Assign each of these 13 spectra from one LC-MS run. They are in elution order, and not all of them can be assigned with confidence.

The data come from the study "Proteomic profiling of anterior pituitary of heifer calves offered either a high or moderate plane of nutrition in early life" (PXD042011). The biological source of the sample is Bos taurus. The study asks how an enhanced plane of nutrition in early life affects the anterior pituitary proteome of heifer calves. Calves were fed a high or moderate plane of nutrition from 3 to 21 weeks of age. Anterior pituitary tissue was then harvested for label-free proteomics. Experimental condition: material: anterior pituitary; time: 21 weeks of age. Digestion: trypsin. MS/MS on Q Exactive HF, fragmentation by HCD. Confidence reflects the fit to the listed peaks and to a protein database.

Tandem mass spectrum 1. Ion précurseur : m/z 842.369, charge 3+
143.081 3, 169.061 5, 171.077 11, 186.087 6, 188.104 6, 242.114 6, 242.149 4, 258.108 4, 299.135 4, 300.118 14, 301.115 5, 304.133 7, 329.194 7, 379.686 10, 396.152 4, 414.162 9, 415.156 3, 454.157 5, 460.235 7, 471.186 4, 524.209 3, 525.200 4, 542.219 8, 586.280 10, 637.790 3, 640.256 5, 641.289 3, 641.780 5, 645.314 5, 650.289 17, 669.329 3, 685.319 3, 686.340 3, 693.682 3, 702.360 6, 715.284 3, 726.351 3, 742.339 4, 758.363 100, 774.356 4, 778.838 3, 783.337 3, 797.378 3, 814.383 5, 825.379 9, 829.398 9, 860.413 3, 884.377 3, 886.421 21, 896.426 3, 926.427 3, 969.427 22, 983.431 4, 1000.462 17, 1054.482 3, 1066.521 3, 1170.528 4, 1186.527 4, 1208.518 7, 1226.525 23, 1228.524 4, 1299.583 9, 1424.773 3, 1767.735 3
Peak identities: y7 (758.363); b14 (1226.525); b11 (969.427); y9 (886.421); y13²⁺ (650.289); y10 (1000.462); int. GEP(+15.99) (300.118); int. GP(+15.99) (171.077); y7²⁺ (379.686); b5 (414.162); y8 (829.398); y13 (1299.583); b7 (542.219); y3 (329.194); b14-H2O (1208.518); y4 (460.235); int. GQ (186.087); int. AGP(+15.99) (242.114); b4 (301.115); y6 (645.314); y13-NH3²⁺ (641.780); b5-H2O (396.152); int. P(+15.99)GQ (299.135); y12 (1186.527); y10-NH3 (983.431); int. P(+15.99)GS (258.108); int. P(+15.99)GENG (471.186); int. P(+15.99)K (242.149); int. GP(+15.99)-CO (143.081); b7-H2O (524.209); y16²⁺ (778.838); b20²⁺ (884.377); y13-H2O²⁺ (641.289); b20 (1767.735)
Candidate: GDAGP(+15.99)AGP(+15.99)KGEP(+15.99)GSP(+15.99)GENGAP(+15.99)GQMGPR
Confidence: 75%
Lower-ranked matches: anything else (25%)
Neutral mass: 2524.085 Da

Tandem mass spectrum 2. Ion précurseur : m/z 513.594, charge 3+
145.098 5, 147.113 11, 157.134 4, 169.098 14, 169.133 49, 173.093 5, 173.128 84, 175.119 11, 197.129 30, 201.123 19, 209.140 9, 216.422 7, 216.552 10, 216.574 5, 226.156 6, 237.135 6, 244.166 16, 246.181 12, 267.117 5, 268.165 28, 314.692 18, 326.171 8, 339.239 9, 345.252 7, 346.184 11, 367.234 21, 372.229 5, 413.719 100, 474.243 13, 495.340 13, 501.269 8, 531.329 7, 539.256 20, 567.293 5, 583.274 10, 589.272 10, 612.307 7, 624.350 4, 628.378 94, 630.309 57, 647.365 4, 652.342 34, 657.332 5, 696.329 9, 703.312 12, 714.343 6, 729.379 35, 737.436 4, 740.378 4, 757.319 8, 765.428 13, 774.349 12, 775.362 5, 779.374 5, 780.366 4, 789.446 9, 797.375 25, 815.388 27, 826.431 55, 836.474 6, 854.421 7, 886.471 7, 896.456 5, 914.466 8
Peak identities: b6 (652.342); b5 (539.256); b7 (765.428); y4 (474.243); y6 (703.312); y7 (774.349); y1 (175.119); y3 (346.184); y5 (589.272); y7-NH3 (757.319); a7 (737.436); a6 (624.350)
Candidate: N(-17.03)GRVEIIANDQGNR
Confidence: 35%
Lower-ranked matches: anything else (65%)
Neutral mass: 1537.760 Da

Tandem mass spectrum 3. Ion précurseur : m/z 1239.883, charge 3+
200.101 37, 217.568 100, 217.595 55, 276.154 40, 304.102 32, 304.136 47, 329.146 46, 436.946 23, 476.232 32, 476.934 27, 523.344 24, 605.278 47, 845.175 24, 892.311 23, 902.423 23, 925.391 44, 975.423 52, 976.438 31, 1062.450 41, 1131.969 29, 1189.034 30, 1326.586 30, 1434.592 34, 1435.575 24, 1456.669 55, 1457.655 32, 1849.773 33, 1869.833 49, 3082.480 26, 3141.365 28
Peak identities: b13 (1456.669); y9 (975.423); y5 (605.278); b3 (329.146); y17²⁺ (925.391); y10 (1062.450); y2 (276.154); b2 (200.101); y13 (1434.592); y17 (1849.773); y4 (476.232); b12-NH3 (1326.586)
Candidate: QAEVANQETKEDLPAEN(+0.98)GETKNEESPASDEAEEK
Confidence: 85%
Lower-ranked matches: QAEVAN(+0.98)QETKEDLPAENGETKNEESPASDEAEEK (5%)
Calculated monoisotopic mass: 3716.6297 Da; Share of listed intensity explained: 44%; Protein: Non-histone chromosomal protein HMG-14 (HMGN1, P02316); Neutral mass: 3716.627 Da

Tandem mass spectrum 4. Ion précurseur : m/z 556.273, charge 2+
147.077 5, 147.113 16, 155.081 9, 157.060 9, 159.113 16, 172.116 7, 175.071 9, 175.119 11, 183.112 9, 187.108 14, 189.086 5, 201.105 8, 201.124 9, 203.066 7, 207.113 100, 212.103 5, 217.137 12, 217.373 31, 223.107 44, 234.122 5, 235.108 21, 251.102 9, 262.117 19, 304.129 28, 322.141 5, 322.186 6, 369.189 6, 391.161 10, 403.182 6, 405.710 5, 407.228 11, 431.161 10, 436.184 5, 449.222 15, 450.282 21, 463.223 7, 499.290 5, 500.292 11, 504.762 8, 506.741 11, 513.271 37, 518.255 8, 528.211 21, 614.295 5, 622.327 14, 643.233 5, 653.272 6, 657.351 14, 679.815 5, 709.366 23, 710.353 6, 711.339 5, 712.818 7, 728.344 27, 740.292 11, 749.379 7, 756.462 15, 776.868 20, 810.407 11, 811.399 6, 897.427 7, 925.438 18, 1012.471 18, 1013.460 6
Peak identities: y6 (709.366); y3 (450.282); y8 (925.438); y9 (1012.471); y1 (147.113); a2 (159.113); b2 (187.108); y5 (622.327); y7 (810.407); y9²⁺ (506.741); y8²⁺ (463.223); b4 (403.182); y7²⁺ (405.710)
Candidate: VSDTSGDFRK
Confidence: 99%
Lower-ranked matches: none found
Calculated monoisotopic mass: 1110.5306 Da; Share of listed intensity explained: 21%; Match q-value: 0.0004; Protein: Annexin A2 (ANXA2, P04272); Neutral mass: 1110.531 Da

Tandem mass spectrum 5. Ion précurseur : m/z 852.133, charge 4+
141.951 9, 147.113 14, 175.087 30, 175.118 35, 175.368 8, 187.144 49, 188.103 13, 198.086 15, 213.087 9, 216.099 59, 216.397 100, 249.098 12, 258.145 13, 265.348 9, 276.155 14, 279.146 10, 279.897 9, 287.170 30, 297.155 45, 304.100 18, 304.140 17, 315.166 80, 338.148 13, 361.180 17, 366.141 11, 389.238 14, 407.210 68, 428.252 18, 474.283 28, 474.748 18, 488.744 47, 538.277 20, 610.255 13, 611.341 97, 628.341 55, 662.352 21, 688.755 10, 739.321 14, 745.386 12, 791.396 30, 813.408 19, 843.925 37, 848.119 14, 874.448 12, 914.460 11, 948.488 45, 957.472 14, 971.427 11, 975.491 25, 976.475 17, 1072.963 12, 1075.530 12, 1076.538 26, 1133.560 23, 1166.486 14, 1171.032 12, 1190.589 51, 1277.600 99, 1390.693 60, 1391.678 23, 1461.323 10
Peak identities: b5 (611.341); b6²⁺ (407.210); b7²⁺ (488.744); a7 (948.488); b4 (474.283); y10 (1133.560); y6 (662.352); b8²⁺ (538.277); b6 (813.408); b7 (976.475); y3 (389.238); y1 (147.113); y2 (276.155); y2-H2O (258.145); y19²⁺ (1072.963)
Candidate: RAFVHW(+15.99)YVGEGM(+15.99)EEGEFSEAREDMAALEK
Confidence: 40%
Lower-ranked matches: anything else (60%)
Neutral mass: 3404.503 Da

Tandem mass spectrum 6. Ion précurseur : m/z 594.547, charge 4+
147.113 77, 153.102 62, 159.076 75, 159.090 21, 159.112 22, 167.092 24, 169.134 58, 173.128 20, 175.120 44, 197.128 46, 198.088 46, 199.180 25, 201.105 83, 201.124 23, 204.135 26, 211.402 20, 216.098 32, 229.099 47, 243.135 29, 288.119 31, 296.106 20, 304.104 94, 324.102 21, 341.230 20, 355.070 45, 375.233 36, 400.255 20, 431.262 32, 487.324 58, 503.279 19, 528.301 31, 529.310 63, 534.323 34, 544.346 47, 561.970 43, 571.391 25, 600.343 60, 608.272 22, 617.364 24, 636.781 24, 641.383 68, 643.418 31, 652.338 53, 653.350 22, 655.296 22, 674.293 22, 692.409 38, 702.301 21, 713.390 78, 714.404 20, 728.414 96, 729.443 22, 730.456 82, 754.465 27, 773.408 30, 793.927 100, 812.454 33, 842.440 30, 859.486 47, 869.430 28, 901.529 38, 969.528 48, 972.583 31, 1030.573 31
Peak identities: y7 (730.456); y1 (147.113); b1 (159.076); y4 (487.324); y8 (859.486); y6 (643.418); y9 (972.583); b10²⁺ (636.781); b11²⁺ (702.301)
Candidate: (+57.02)-TREGNDLYHEMIESGVINLK
Confidence: 25%
Lower-ranked matches: TREGNDLYH(+57.02)EMIESGVINLK (5%); anything else (70%)
The peaks do not settle the modification site.
Neutral mass: 2374.159 Da

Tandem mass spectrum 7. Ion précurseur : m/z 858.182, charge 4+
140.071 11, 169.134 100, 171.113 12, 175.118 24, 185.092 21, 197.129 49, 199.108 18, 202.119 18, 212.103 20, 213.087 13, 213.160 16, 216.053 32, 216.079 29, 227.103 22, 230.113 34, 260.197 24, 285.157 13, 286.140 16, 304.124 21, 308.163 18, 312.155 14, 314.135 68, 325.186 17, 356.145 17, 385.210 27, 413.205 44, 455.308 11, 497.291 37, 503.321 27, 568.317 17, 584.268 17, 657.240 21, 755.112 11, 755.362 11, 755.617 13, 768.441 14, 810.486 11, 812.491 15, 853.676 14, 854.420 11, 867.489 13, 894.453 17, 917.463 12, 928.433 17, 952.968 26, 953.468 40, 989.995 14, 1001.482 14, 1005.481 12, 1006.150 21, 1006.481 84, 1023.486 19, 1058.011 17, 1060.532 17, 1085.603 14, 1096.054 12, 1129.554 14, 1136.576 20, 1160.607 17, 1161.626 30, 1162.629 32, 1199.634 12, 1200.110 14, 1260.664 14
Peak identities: y9-NH3 (1006.481); y17²⁺ (953.468); b2 (230.113); y21-H2O²⁺ (1161.626); y5 (503.321); b19-NH3²⁺ (952.968); y2 (260.197); y10 (1136.576); b2-H2O (212.103); y9 (1023.486); a2 (202.119); y8 (894.453); b3-H2O (325.186); b6-NH3 (584.268); precursor-NH3⁴⁺ (853.676); int. IGN (285.157); b2-NH3 (213.087); y9-H2O (1005.481)
Candidate: QTIGNSC(+57.02)GTIGLIHAVANNQDKLEFEDGSVLK picked at isotope +1
Confidence: 40%
Lower-ranked matches: QTIGNSC(+57.02)GTIGLIHAVANN(+0.98)QDKLEFEDGSVLK (5%); QTIGNSC(+57.02)GTIGLIHAVAN(+0.98)NQDKLEFEDGSVLK (5%); anything else (50%)
Neutral mass: 3428.699 Da (M+1 peak)

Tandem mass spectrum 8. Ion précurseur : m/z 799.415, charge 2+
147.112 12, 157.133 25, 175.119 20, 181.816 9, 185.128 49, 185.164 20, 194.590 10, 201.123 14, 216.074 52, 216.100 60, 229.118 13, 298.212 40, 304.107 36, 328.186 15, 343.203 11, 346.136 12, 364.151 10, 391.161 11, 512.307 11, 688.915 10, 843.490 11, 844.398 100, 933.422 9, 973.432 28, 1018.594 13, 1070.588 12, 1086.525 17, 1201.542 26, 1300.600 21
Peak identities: y8 (844.398); b2 (185.128); b3 (298.212); y9 (973.432); y11 (1201.542); a2 (157.133); y12 (1300.600); y1 (175.119); y10 (1086.525); int. LVD (328.186); int. DL-CO (201.123); int. DL (229.118); b5 (512.307); y3 (343.203)
Candidate: AILVDLEPGTMDS(-18.01)VR
Confidence: 60%
Lower-ranked matches: AILVDLEPGTMD(-18.01)SVR (15%); AILVDLEPGT(-18.01)MDSVR (10%); anything else (15%)
The peaks do not settle the modification site.
Neutral mass: 1596.815 Da

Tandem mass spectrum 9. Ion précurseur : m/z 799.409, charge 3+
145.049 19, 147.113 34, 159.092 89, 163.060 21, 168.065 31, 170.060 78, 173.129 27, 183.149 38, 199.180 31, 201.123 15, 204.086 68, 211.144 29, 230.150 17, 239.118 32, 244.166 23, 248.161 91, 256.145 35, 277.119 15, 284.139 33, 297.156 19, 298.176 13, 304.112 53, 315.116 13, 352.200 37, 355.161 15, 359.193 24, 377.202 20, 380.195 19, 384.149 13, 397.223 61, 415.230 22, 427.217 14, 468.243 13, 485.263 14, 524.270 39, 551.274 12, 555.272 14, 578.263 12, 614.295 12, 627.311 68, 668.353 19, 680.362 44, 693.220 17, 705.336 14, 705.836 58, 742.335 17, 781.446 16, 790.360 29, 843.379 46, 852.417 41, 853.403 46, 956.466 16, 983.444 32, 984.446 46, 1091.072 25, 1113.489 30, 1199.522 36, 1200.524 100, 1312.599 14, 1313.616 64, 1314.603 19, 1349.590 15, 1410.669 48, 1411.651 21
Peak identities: y6 (627.311); y4-H2O (397.223); y8 (843.379); y1 (147.113); a2 (199.180); y2 (244.166); y4 (415.230); y7 (742.335); y9 (956.466); b7 (781.446)
Candidate: LISPEQLPAQFGGTLTDPDGNPK picked at isotope +1
Confidence: 90%
Lower-ranked matches: none found
Calculated monoisotopic mass: 2394.2067 Da; Share of listed intensity explained: 16%; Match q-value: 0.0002; Protein: SEC14 like lipid binding 3 (SEC14L3, E1B8H8); Neutral mass: 2395.205 Da (M+1 peak)

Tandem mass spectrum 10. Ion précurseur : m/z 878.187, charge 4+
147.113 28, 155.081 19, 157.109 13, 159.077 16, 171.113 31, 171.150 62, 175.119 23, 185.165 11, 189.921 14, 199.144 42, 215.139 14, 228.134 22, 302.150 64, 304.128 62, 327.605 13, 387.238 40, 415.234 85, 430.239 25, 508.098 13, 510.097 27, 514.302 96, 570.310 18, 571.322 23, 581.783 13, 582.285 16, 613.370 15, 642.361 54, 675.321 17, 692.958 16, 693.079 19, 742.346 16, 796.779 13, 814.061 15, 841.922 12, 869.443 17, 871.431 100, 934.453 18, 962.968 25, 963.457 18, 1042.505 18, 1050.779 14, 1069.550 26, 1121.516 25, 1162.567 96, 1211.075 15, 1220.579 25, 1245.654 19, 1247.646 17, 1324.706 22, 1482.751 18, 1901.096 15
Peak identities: int. PGFIV (514.302); y9 (1162.567); int. PGFI (415.234); int. PGF (302.150); a2 (171.150); int. PGFIVQ (642.361); b2 (199.144); b11 (1069.550); y17²⁺ (962.968); y1 (175.119); b14 (1324.706); b16 (1482.751); y16²⁺ (934.453); y5 (675.321); y9²⁺ 13C (582.285); y23-H2O²⁺ (1211.075); b6 (613.370); y9²⁺ (581.783); y1-H2O (157.109)
Candidate: VVPGFIVQGGDPTGTGTGGESIYGVPFKDEFHSR picked at isotope +2
Confidence: 90%
Lower-ranked matches: none found
Calculated monoisotopic mass: 3506.7106 Da; Share of listed intensity explained: 49%; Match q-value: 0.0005; Protein: Spliceosome-associated protein CWC27 homolog (CWC27, Q17QX9); Neutral mass: 3508.719 Da (M+2 peak)

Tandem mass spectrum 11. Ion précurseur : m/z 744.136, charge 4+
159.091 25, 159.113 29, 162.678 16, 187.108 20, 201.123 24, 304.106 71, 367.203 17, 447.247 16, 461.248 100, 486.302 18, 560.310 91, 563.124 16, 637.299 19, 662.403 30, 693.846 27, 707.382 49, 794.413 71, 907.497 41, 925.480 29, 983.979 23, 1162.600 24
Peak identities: y4 (461.248); y5 (560.310); y7 (794.413); y6 (707.382); y8 (907.497); b8 (925.480); immonium W (159.091); int. LS (201.123); b17²⁺ (983.979)
Candidate: GLWPLRSDPNRETDDTLVLSFVGQTR picked at isotope +1
Confidence: 90%
Lower-ranked matches: none found
Calculated monoisotopic mass: 2971.5152 Da; Share of listed intensity explained: 60%; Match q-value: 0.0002; Protein: DNA damage-binding protein 1 (DDB1, A1A4K3); Neutral mass: 2972.515 Da (M+1 peak)

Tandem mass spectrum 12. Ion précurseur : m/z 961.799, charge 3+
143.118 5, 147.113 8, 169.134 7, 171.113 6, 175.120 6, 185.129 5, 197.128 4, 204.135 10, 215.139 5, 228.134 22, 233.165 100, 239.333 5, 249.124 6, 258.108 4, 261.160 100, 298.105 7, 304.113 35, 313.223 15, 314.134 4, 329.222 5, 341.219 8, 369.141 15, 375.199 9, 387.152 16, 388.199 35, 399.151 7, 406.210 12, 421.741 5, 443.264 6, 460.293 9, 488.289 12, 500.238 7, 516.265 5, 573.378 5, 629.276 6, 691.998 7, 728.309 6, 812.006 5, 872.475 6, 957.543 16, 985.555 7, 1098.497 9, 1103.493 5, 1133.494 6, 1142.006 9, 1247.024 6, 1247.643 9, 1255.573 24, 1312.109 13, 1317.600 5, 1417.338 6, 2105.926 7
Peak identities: a2 (233.165); b2 (261.160); y3-H2O (388.199); y21²⁺ (1255.573); int. IGG (228.134); y22²⁺ (1312.109); b5 (488.289); y3 (406.210); y2 (204.135); a5 (460.293); y18²⁺ (1142.006); y17²⁺ (1098.497); int. IGGL (341.219); y1 (147.113); y18-NH3²⁺ (1133.494); int. IG (171.113); y8 (1103.493); int. IG-CO (143.118); int. EQ (258.108)
Candidate: LFIGGLSFETTEESLRNYYEQW(+15.99)GK
Confidence: 40%
Lower-ranked matches: anything else (60%)
Neutral mass: 2882.375 Da

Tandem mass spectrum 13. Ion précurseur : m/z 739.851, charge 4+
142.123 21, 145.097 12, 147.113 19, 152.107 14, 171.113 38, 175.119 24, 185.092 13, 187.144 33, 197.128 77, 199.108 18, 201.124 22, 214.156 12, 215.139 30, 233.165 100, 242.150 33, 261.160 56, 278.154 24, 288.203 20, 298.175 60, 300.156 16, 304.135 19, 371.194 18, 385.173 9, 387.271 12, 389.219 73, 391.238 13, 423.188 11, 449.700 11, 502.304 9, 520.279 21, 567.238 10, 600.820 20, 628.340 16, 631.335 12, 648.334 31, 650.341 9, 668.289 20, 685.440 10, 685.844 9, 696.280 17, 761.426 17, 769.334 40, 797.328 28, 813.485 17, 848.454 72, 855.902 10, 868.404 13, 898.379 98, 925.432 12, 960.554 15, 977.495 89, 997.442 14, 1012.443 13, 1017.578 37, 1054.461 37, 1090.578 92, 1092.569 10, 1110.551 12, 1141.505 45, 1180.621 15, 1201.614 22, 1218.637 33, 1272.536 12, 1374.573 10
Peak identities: y5 (898.379); b2-H2O (197.128); b3-H2O (298.175); y8 (1141.505); y7 (1054.461); a2 (187.144); b2 (215.139); y4 (797.328); y1 (175.119); y2 (288.203); int. ATM (304.135); y3 (696.280); int. TTP (300.156); y6 (997.442); y9 (1272.536)
Candidate: LTTPTYGDLNHLVSATMSGVTTC(+305.07)LR
Confidence: 40%
Lower-ranked matches: anything else (60%)
Neutral mass: 2955.375 Da